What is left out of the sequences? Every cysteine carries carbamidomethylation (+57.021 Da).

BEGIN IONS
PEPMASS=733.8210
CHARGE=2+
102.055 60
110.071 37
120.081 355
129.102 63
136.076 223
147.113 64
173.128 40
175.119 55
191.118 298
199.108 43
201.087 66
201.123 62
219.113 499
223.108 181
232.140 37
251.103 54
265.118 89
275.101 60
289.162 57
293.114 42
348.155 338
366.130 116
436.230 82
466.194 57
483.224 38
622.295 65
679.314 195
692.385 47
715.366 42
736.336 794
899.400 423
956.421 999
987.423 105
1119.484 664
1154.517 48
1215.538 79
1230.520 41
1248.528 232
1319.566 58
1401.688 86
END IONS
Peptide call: unidentified
Precursor neutral mass: 1465.627 Da

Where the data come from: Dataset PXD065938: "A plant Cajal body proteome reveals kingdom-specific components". The sample is from Nicotiana benthamiana. Sample conditions: material: leaf nuclear fractions and isolated Cajal bodies; extract: fluorescence-activated sorted nuclei and particles, crosslink reversed; method: label-free, Orbitrap Exploris 480, top20 HCD; pooled peak list. Cleaved with trypsin. Where isotope peaks gave a fragment's charge, it was converted to its singly charged m/z.